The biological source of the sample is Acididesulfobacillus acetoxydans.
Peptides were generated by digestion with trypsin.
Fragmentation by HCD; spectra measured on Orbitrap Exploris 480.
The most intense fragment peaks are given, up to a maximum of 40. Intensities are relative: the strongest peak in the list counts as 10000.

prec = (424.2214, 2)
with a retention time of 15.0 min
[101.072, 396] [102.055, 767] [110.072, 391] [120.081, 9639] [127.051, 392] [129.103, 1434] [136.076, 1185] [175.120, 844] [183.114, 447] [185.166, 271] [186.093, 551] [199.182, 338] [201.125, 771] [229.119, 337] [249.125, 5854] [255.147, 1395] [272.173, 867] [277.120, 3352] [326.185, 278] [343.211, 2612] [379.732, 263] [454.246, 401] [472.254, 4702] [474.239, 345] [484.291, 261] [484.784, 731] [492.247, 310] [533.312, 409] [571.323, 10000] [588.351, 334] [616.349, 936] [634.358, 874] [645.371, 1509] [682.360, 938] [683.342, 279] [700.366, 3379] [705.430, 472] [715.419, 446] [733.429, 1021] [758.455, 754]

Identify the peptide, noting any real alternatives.
FEVEAPR
Est. probability: 0.99
Also possible: none

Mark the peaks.
m/z 102.055: imm E
m/z 120.081: imm F
m/z 175.120: y1
m/z 201.125: int. EV-CO
m/z 229.119: int. EV
m/z 249.125: a2
m/z 255.147: y2-NH3
m/z 272.173: y2
m/z 277.120: b2
m/z 326.185: y3-NH3
m/z 343.211: y3
m/z 454.246: y4-H2O
m/z 472.254: y4
m/z 571.323: y5
m/z 682.360: y6-H2O
m/z 683.342: y6-NH3
m/z 700.366: y6

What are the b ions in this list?
b2.

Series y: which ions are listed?
y1, y2, y3, y4, y5 and y6.